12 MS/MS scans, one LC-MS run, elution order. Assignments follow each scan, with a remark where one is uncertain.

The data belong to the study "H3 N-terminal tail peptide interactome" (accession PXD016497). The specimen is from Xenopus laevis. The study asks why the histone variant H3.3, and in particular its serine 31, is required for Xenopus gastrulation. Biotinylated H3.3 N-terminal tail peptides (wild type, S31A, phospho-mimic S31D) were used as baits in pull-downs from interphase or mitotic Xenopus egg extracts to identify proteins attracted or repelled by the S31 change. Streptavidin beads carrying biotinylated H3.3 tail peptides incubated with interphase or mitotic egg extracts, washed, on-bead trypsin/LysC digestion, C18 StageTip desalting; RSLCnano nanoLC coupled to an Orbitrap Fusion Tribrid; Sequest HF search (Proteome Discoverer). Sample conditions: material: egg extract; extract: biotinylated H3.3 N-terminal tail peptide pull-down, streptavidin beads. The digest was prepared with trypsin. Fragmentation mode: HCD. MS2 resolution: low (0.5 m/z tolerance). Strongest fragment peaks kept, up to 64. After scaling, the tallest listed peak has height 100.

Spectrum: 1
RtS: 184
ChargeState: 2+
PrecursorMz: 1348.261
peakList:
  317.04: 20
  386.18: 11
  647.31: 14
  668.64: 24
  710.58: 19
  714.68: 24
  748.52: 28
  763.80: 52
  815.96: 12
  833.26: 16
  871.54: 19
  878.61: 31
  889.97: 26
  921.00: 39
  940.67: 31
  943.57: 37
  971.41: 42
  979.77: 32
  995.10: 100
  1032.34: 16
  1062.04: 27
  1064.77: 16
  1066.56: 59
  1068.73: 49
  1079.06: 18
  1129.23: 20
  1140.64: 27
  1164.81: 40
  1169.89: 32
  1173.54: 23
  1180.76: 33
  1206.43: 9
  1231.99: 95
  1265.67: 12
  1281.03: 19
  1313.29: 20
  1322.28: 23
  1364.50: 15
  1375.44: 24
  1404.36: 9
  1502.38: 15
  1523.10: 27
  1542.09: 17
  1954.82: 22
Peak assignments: no assignments
Best hit: unknown
Precursor neutral mass: 2694.507 Da

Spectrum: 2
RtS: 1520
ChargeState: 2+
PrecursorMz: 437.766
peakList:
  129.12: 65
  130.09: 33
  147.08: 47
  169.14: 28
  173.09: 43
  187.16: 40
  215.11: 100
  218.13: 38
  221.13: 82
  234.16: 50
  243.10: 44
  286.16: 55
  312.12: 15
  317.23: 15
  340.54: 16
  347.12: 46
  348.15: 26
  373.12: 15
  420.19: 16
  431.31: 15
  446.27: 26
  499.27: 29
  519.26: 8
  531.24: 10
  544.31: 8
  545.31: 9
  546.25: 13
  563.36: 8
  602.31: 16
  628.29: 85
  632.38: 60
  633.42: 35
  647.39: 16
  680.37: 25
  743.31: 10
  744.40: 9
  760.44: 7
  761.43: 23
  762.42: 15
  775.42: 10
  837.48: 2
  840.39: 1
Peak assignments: y1 = 147.08, y2 = 234.16, y3 = 347.12, y4 = 446.27, y5 = 545.31, y6 = 632.38, y7 = 761.43, b2 = 243.10, y1-18 = 129.12, b3-18 = 312.12, a2 = 215.11
Best hit: LESVVLSK (99%)
Formula: C39H71N9O13 | Calculated monoisotopic mass: 873.5171 Da | Precursor neutral mass: 873.517 Da

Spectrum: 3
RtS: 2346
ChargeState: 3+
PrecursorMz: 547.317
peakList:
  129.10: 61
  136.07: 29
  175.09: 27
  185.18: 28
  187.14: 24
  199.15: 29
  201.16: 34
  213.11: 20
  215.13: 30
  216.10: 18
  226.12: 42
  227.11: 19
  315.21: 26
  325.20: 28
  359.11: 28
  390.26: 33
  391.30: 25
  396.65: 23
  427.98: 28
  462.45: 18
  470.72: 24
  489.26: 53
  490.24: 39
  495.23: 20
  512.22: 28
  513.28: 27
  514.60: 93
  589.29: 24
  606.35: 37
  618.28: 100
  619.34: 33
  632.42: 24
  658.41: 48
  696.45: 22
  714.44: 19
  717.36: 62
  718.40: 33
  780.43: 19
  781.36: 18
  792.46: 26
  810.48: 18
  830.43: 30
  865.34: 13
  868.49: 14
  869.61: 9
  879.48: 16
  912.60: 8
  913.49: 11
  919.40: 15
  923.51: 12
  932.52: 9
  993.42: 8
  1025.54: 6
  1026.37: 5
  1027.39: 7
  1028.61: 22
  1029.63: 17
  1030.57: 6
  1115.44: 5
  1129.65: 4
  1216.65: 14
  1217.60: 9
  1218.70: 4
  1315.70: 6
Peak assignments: no assignments
Best hit: unidentified
Precursor neutral mass: 1638.929 Da

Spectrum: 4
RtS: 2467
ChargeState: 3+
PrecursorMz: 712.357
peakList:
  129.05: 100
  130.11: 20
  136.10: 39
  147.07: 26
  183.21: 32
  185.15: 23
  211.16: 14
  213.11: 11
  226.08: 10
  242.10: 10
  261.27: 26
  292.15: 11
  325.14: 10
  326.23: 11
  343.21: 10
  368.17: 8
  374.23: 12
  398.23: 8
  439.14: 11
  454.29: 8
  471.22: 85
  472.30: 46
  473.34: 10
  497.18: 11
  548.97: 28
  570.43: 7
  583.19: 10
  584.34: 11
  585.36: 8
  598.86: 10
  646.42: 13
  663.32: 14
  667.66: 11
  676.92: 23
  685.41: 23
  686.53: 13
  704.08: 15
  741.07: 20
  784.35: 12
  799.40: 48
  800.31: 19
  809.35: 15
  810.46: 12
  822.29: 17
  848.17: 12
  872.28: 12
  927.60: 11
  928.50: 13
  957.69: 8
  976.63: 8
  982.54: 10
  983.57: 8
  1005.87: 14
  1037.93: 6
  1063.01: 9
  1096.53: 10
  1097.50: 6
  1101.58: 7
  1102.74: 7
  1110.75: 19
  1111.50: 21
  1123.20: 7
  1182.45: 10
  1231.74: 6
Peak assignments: no assignments
Best hit: unidentified
Precursor neutral mass: 2134.049 Da

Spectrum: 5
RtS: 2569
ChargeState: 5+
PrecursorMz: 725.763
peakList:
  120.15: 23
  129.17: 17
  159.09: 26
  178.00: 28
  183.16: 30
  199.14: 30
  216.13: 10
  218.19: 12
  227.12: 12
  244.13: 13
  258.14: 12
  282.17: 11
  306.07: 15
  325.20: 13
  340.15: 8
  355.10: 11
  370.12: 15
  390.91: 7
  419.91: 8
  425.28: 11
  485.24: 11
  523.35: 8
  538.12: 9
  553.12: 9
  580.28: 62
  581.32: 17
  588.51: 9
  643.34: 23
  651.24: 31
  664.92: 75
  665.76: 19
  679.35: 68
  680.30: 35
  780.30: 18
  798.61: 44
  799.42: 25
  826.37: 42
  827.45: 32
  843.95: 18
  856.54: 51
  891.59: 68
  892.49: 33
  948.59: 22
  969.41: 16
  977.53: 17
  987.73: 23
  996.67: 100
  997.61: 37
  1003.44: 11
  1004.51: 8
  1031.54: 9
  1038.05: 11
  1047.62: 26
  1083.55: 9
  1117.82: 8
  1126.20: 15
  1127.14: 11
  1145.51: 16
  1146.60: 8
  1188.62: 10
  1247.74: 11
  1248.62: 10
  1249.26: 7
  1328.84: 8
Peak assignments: no assignments
Best hit: no reliable match
Precursor neutral mass: 3623.779 Da

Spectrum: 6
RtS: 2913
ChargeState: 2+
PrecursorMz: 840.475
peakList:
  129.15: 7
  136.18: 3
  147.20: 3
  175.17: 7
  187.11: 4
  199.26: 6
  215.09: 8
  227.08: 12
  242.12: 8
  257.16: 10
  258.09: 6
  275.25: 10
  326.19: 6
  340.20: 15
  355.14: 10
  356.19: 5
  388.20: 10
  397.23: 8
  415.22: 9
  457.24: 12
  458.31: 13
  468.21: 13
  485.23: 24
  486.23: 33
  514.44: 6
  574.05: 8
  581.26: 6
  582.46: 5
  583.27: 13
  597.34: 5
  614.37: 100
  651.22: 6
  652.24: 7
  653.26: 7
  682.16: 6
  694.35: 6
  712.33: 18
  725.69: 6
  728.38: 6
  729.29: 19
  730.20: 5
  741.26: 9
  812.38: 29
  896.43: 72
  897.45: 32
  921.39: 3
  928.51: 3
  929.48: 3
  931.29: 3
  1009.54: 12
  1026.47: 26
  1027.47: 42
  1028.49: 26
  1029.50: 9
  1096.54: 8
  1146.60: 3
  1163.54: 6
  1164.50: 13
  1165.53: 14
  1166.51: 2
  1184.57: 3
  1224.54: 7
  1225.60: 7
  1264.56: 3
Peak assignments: no assignments
Best hit: unidentified
Precursor neutral mass: 1678.935 Da

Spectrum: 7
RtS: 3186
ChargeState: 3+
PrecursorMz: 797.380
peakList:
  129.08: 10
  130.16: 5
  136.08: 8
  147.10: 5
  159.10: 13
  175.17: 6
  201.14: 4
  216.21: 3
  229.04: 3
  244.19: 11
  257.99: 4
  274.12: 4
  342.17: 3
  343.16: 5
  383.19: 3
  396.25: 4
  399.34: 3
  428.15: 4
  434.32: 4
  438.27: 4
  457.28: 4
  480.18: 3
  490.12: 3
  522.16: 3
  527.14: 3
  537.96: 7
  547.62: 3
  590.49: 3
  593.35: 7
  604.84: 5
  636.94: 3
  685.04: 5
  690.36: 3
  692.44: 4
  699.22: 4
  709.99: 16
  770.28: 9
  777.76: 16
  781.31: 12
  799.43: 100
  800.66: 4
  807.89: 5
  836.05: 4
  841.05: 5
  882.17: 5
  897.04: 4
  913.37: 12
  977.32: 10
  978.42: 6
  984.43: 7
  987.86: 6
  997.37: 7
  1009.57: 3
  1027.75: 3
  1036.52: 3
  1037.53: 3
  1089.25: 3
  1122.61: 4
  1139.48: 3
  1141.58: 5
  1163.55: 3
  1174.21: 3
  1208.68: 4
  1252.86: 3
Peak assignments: no assignments
Best hit: unknown
Precursor neutral mass: 2389.118 Da

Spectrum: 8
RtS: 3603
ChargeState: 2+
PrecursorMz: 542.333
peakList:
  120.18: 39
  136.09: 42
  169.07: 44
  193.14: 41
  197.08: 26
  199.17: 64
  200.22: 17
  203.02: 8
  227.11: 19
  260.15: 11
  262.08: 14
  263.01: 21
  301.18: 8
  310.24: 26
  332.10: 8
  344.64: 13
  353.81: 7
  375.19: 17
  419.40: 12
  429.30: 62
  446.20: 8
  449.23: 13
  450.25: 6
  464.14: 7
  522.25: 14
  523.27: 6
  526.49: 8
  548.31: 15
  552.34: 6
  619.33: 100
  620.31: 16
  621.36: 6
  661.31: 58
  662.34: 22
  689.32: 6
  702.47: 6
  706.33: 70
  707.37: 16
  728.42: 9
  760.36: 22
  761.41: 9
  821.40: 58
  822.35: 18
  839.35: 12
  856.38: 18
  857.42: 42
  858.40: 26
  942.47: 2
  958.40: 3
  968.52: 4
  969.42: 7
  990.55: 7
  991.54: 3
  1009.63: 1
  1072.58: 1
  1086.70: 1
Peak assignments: y4 = 449.23, y5 = 548.31, y6 = 661.31, y7 = 760.36, y8 = 857.42, y8^2 = 429.30, b2 = 227.11, y2-18 = 260.15, a2 = 199.17, y6 isotope = 662.34, y7 isotope = 761.41, y8 isotope = 858.40
Best hit: LIPVLVNGMK (85%)
Formula: C50H90N12O12S | Calculated monoisotopic mass: 1082.6522 Da | Precursor neutral mass: 1082.651 Da

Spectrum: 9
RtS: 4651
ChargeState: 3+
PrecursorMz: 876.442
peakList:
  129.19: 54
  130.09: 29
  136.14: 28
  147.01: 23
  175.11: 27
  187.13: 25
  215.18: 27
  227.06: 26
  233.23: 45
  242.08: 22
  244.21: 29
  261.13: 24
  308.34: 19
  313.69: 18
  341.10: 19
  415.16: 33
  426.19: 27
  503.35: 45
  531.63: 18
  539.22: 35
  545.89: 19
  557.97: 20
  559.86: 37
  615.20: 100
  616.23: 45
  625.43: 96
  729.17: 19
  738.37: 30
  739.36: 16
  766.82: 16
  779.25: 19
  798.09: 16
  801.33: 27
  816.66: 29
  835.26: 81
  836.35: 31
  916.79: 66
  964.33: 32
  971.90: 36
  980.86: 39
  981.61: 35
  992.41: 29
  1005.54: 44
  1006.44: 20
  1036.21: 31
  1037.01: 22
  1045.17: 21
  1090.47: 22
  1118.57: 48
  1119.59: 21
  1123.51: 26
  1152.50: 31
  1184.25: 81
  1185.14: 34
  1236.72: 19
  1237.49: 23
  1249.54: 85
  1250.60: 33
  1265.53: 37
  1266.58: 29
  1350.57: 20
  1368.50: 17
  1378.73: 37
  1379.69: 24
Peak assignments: y1 = 175.11, y6 = 738.37, y7 = 835.26, y8 = 964.33, y10 = 1152.50, y11 = 1249.54, y21^2 = 1184.25, b2 = 261.13, b11 = 1265.53, b12 = 1378.73, b14^2 = 766.82, b10-18 = 1118.57, a2 = 233.23, y11^2 or y5 = 625.43, Imm-Y = 136.14, y6 isotope = 739.36, y7 isotope = 836.35, b10-18 isotope = 1119.59, y11 isotope = 1250.60, b11 isotope = 1266.58, b12 isotope = 1379.69
Best hit: FIPPVREEAPEIPGMEPITYADR (98%)
Formula: C119H183N29O36S | Calculated monoisotopic mass: 2626.3101 Da | Precursor neutral mass: 2626.304 Da

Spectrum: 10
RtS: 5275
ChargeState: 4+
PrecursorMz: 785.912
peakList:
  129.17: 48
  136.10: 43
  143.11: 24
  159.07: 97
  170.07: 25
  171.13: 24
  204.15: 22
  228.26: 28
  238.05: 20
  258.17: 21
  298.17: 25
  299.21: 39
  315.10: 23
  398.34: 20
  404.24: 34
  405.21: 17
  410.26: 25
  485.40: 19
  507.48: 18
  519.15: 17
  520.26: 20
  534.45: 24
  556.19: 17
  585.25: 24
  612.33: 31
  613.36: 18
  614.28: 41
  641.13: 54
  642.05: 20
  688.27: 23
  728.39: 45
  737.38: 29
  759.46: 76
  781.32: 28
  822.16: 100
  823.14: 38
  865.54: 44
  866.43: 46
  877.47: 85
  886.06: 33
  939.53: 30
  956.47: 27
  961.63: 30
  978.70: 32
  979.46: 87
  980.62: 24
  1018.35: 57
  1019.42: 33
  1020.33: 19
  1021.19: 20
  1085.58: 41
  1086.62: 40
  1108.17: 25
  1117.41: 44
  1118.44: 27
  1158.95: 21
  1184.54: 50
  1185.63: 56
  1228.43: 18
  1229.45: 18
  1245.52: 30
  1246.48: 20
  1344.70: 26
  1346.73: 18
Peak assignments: y4 = 404.24, y5 = 519.15, y10 = 1018.35, y11 = 1117.41, y12 = 1245.52, y13 = 1344.70, y16^2 = 822.16, y17^2 = 886.06, y18^2 = 979.46, b6 = 612.33, b7 = 759.46, b11 = 1085.58, b12 = 1184.54, y12-17 = 1228.43, b18-18^2 = 939.53, precursor-18^4 = 781.32, Imm-W = 159.07, y10 isotope = 1019.42, y11 isotope = 1118.44, y12 isotope = 1246.48
Best hit: KTAVLVFPASAVWQGLQVQVGCHSDDLGSK (90%)
Formula: C140H222N38O42S | Calculated monoisotopic mass: 3139.6125 Da | Precursor neutral mass: 3139.619 Da

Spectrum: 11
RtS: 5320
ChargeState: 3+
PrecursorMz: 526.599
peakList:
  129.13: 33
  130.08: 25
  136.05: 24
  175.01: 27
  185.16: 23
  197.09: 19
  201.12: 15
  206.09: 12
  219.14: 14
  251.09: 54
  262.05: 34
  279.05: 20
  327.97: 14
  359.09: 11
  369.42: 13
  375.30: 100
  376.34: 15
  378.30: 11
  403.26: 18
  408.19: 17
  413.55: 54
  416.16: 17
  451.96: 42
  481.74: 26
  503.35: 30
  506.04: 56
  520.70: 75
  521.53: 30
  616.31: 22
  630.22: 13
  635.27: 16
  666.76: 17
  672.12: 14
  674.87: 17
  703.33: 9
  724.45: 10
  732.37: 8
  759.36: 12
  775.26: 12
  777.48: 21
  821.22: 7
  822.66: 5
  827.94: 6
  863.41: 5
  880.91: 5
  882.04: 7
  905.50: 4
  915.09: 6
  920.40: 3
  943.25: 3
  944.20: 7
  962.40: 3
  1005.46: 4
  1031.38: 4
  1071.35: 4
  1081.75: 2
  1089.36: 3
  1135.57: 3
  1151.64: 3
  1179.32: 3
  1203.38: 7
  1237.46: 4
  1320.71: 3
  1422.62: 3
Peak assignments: y2 = 262.05, y3 = 375.30, y6 = 732.37, b2 = 279.05, b9 = 1089.36, b10 = 1203.38, y1-18 = 129.13, b5-18 = 616.31, a2 = 251.09, precursor-18^3 = 520.70, Imm-Y = 136.05, y3 isotope = 376.34
Best hit: DYPEEVLRSNLDK (45%); ECDISDVSLQLISR (10%)
Precursor neutral mass: 1576.775 Da

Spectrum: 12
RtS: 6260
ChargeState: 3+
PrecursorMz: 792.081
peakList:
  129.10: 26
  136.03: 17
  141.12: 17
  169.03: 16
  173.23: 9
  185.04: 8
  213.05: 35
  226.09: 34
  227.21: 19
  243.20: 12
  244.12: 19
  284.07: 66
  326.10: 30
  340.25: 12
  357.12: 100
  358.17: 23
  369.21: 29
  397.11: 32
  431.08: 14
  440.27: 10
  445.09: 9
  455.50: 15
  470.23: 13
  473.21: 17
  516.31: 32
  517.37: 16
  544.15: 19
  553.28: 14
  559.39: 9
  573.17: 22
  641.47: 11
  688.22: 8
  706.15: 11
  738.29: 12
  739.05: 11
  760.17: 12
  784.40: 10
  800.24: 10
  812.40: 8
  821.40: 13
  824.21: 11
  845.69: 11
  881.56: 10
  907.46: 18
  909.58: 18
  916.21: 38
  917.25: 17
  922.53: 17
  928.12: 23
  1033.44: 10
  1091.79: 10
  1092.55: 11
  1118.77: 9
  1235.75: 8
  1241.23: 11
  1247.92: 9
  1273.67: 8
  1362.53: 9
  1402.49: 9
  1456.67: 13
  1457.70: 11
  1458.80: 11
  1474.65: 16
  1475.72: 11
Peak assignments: y3 = 357.12, y4 = 470.23, y7 = 812.40, y8 = 909.58, y16^2 = 916.21, b2 = 169.03, b3 = 284.07, b4 = 397.11, b5 = 544.15, a2 = 141.12, y3 isotope = 358.17
Best hit: APDLFPADFKFDTPVDKLPQL (90%)
Formula: C113H168N24O32 | Calculated monoisotopic mass: 2373.2256 Da | Precursor neutral mass: 2373.221 Da